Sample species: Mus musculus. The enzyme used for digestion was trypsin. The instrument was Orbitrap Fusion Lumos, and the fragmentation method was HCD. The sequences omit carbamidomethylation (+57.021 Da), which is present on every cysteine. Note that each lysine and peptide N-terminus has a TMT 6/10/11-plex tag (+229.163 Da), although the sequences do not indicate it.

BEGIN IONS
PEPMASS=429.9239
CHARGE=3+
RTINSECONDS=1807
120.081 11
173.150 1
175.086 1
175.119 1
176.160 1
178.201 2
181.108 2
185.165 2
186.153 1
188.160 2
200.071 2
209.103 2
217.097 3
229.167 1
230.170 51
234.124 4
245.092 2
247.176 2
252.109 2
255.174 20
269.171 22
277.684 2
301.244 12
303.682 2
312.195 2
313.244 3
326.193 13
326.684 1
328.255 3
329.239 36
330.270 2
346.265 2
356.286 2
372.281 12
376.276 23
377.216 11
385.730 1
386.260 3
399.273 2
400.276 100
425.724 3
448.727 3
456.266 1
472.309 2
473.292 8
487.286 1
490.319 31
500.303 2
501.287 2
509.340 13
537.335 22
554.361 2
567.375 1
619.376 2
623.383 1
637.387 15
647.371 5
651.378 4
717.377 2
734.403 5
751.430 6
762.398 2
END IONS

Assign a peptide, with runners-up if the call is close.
{"VAHNFNK": "near certain, 99%"}

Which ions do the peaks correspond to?
376.276 y1, 490.319 y2, 637.387 y3, 751.430 y4, 329.239 b1, 400.276 b2, 537.335 b3, 269.171 b3(2+), 651.378 b4, 326.193 b4(2+), 472.309 y2-18, 473.292 y2-17, 619.376 y3-18, 734.403 y4-17, 301.244 a1, 372.281 a2, 509.340 a3, 623.383 a4, 181.108 internal-AH-28, 209.103 internal-AH, 252.109 internal-HN, 120.081 F immonium, 230.170 intact tag

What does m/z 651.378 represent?
Assignment for m/z 651.378: b4, i.e. the first 4 residues (VAHN), charge 1+.

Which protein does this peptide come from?
Pyruvate carboxylase, mitochondrial (Pc, Q05920), residues 594 to 600 (not unique: other genes encoding it, 1).